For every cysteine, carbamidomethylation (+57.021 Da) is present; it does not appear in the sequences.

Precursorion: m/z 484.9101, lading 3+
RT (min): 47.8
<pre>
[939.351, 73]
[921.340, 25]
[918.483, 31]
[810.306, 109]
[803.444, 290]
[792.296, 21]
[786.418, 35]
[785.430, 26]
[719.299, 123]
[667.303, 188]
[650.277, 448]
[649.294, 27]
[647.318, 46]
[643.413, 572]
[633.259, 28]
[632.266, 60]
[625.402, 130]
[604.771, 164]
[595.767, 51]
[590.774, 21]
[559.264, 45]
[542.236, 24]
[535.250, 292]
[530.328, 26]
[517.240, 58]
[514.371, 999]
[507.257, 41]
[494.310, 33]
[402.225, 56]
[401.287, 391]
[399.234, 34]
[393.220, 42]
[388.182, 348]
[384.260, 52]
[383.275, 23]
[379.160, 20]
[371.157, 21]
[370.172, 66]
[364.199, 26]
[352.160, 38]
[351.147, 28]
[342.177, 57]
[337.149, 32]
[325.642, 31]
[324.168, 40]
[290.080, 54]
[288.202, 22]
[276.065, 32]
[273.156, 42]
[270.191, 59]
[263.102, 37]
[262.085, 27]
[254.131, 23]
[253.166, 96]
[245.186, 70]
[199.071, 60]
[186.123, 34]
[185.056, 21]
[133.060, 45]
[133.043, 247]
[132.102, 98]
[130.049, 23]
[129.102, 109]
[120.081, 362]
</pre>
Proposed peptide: KGSDFDCELRLL
Match confidence: 99%
Close rivals: -
Intensity explained: 82%
Bonds covered: 10 of 11
Protein: Heterogeneous nuclear ribonucleoprotein K (HNRNPK, P61978)
Protein positions: 139-150
Species: Homo sapiens
Measured neutral mass: 1451.708 Da
Order not fixed by the main ion series: K1-G2
Peak identities: y1 at 132.102; y2 at 245.186; y3 at 401.287; y4 at 514.371; y5 at 643.413; y6 at 803.444; y6(2+) at 402.225; b2 at 186.123; b3 at 273.156; b4 at 388.182; b5 at 535.250; b6 at 650.277; b6(2+) at 325.642; b7 at 810.306; b8 at 939.351; b10(2+) at 604.771; y3-H2O at 383.275; y3-NH3 at 384.260; y5-H2O at 625.402; y6-H2O at 785.430; y6-NH3 at 786.418; y6-H2O(2+) at 393.220; b4-H2O at 370.172; b4-NH3 at 371.157; b5-H2O at 517.240; b6-H2O at 632.266; b7-H2O at 792.296; b8-H2O at 921.340; b10-H2O(2+) at 595.767; a5 at 507.257; int. CE-CO at 262.085; int. DF at 263.102; int. LR at 270.191; int. DC at 276.065; int. CE at 290.080; int. ELR at 399.234; int. CELR at 559.264; imm(F) at 120.081; imm(C(cam)) at 133.043

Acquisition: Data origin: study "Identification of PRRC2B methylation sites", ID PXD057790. Source organism: Homo sapiens. The study asks whether arginines in the RG-rich regions of the human RNA-binding protein PRRC2B are methylated. HA-tagged PRRC2B was immunoprecipitated from transfected HEK 293T cells, digested with chymotrypsin and analysed by LC-MS/MS to map methylated arginines. Experimental condition: strain: HEK 293T; extract: chymotrypsin digest. Digestion was done with chymotrypsin. Peptides were fragmented with HCD and the spectra were recorded on Q Exactive.